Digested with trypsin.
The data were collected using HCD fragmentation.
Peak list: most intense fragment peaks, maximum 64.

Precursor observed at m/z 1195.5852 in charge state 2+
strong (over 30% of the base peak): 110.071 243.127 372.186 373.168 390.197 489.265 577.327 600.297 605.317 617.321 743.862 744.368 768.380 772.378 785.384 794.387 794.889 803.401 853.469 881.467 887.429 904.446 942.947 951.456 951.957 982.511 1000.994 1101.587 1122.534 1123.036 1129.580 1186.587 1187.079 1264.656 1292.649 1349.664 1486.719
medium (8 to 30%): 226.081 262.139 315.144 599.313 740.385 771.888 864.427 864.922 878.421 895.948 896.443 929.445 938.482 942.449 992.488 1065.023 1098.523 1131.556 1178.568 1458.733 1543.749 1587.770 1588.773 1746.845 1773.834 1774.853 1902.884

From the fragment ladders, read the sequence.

The precursor, m/z 1195.5852 with charge state 2+, has neutral mass 2389.156 Da.

From the C-terminus, the y series, with water plus one proton (19.018) as its origin:
y2 262.139: +243.121 = maybe D + K, or R + S; order not shown
y3 390.197: +128.058 = Q
y4 489.265: +99.068 = V
y5 617.321: +128.056 = Q
y6 803.401: +186.080 = W
y7 904.446: +101.045 = T
y9 1098.523: +194.077 = maybe G + H; order not shown
From the final y ion to the full peptide (MH+): 1291.64 = an unresolved gap

b ladder (N-terminus first), start = proton (1.007):
b? 605.317: +604.310 = an unresolved gap
b? 768.380: +163.063 = Y
b? 881.467: +113.087 = L/I
b? 982.511: +101.044 = T
b? 1129.580: +147.069 = F
b? 1292.649: +163.069 = Y
b? 1349.664: +57.015 = G
b? 1486.719: +137.055 = H
b? 1587.770: +101.051 = T
b? 1773.834: +186.064 = W

Partial sequence: [gap 604.310]YLTFYGHTWQVQ[gap 243.121]. Mass does not tell L from I, so L stands for either.

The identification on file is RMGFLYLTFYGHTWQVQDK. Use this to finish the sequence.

Gap 604.310 -> RMGFL (604.316)
Gap 243.121 -> DK (243.122)
Whole peptide: calculated 2389.168 Da, measured 2389.156.

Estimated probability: 99%
Fragment matches: 110.07: imm(H), 262.14: y2, 315.14: int(WQ), 372.19: y3-18, 373.17: y3-17, 390.20: y3, 489.27: y4, 577.33: a5, 599.31: y5-18, 600.30: y5-17, 605.32: b5, 617.32: y5, 740.39: a6, 743.86: b12^2, 744.37: b12^2 13C, 768.38: b6, 785.38: y6-18, 794.39: b13^2, 794.89: b13^2 13C, 803.40: y6, 853.47: a7, 878.42: b14-18^2, 881.47: b7, 887.43: b14^2, 904.45: y7, 942.45: b15-18^2, 942.95: b15-17^2, 951.46: b15^2, 951.96: b15^2 13C, 982.51: b8, 1000.99: b16^2, 1065.02: b17^2, 1098.52: y9, 1101.59: a9, 1122.53: b18^2, 1123.04: b18^2 13C, 1129.58: b9, 1186.59: precursor-18^2, 1187.08: precursor-17^2, 1264.66: a10, 1292.65: b10, 1349.66: b11, 1458.73: a12, 1486.72: b12, 1587.77: b13, 1588.77: b13 13C, 1773.83: b14